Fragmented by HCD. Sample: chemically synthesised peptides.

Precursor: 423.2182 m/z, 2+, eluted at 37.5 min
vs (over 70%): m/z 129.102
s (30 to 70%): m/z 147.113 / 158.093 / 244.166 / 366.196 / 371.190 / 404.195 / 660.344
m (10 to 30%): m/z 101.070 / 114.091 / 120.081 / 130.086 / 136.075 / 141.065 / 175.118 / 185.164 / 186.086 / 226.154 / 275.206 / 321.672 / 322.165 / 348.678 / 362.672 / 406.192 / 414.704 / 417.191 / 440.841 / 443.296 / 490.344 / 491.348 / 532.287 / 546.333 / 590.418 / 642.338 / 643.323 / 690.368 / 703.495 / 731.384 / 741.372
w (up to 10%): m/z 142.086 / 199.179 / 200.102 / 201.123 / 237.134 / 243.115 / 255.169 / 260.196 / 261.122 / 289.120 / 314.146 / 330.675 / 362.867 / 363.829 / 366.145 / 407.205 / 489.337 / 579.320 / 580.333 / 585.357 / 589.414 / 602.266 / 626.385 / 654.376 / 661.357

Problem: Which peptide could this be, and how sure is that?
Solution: NAQKC[+57.0215]PK (99%)

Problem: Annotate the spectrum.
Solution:
129.10  y1-H2O
158.09  a2
366.20  y6++
147.11  y1
404.20  y3
244.17  y2
660.34  y5
532.29  y4
643.32  y5-NH3
130.09  y1-NH3
414.70  precursor-NH3++
731.38  y6
322.17  y5-NH3++
186.09  b2
417.19  int(QKC[+57.0215])
226.15  y2-H2O
101.07  imm(Q)
314.15  b3
602.27  b5
330.68  y5++

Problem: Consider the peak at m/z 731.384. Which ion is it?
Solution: The ion at m/z 731.384 is y6, corresponding to the last 6 residues (AQKCPK), charge 1+.

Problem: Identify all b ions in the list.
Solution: b2, b3 and b5.

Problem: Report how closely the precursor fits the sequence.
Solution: Taking 423.2185 as the calculated m/z, the error equals -0.8 ppm.

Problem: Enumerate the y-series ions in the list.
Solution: y1, y2, y3, y4, y5 and y6.